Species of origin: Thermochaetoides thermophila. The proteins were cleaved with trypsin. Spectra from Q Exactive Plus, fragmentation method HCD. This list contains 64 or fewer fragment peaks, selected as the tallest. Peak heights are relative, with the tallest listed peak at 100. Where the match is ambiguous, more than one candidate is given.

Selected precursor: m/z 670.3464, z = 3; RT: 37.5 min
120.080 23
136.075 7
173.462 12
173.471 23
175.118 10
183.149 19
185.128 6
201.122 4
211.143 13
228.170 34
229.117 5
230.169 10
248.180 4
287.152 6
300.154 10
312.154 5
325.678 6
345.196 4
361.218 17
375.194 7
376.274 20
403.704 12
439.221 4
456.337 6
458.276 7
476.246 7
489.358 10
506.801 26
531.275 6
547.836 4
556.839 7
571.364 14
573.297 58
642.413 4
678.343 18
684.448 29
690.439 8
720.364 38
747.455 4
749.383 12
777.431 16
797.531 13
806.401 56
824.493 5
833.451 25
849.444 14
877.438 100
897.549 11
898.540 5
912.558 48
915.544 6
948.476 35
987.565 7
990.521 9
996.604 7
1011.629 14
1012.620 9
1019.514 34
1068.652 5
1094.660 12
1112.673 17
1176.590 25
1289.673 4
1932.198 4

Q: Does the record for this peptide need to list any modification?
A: Yes, the peptide is modified: a TMT 6/10/11-plex tag on the N-terminus.

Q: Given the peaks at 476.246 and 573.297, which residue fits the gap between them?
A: That is a gap of 97.051, so it matches proline (P) (residue mass 97.053).

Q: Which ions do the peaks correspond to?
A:
120.080	F immonium
175.118	y1
185.128	internal-AI
201.122	internal-DL-CO
229.117	internal-DL
230.169	whole tag
287.152	y5++
300.154	internal-IAD
312.154	internal-PDV
345.196	b1
361.218	y3
476.246	y4
531.275	b2
573.297	y5
678.343	b3
720.364	y6
749.383	b4
806.401	b5
833.451	y7
849.444	a6
877.438	b6
948.476	y8
990.521	b7
1019.514	y9
1176.590	b9
1289.673	b10

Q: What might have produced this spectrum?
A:
  (+229.16)-DWFAGAIADLFPDVSR - confident, 99%

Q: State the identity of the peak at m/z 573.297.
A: Peak m/z 573.297 -> y5: the last 5 residues (PDVSR), charge 1+.

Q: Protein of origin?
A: Putative 20S pre-rRNA protein (CTHT_0041360, G0SA85, Chaetomium thermophilum), residues 48 to 63.

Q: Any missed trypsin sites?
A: No missed sites.

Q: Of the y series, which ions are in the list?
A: y1, y3, y4, y5, y6, y7, y8 and y9.